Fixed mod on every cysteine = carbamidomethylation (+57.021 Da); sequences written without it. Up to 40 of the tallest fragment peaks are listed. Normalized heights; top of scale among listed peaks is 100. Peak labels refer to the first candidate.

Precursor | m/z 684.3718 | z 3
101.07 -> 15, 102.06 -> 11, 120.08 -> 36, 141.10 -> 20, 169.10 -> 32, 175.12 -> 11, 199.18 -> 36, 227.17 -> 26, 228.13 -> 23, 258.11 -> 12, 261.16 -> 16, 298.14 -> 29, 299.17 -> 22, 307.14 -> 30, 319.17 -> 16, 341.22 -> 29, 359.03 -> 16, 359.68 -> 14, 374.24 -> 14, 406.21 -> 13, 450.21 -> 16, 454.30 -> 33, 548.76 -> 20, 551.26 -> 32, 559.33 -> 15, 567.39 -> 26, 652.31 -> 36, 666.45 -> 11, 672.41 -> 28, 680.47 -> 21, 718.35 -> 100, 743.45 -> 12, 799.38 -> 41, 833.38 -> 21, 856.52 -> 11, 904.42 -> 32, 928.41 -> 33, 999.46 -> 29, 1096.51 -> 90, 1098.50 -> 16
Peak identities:
m/z 175.12: y1
m/z 450.21: y4
m/z 551.26: y5
m/z 652.31: y6
m/z 799.38: y7
m/z 928.41: y8
m/z 999.46: y9
m/z 1096.51: y10
m/z 548.76: y10++
m/z 299.17: b3
m/z 559.33: b5
m/z 672.41: b6
m/z 856.52: b8
m/z 141.10: int PA-CO
m/z 169.10: int PA
m/z 261.16: int LF
m/z 298.14: int PAE
m/z 374.24: int LFL
m/z 101.07: imm(Q)
m/z 102.06: imm(E)
m/z 120.08: imm(F)
Leading candidate: IGQLFLIAVPAEFTTM(ox)AGR (prob. 0.98)
PTMs: oxidation on M16
Theoretical neutral mass: 2050.0921 Da
Error: +0.7 ppm
Matched intensity: 53%
Backbone bonds with an ion: 12 of 18
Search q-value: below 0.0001
Neutral mass: 2050.094 Da
Another precursor seems to contribute: LIINLLVQELANPDTVCK/3 at m/z 685.05, with b2 227.17, y2 307.14, y3 406.21, b4 454.30, b5 567.39, b6 680.47, y7 833.38, y8 904.42

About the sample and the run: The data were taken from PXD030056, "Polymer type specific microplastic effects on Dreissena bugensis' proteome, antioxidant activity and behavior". Taxonomy: Dreissena rostriformis bugensis. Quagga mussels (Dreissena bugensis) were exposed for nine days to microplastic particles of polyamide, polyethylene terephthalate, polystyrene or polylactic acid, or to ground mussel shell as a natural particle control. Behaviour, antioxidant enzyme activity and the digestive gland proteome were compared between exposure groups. Recorded for this sample: material: digestive gland. Peptides were produced with trypsin as the protease. Instrument used: Q Exactive HF-X.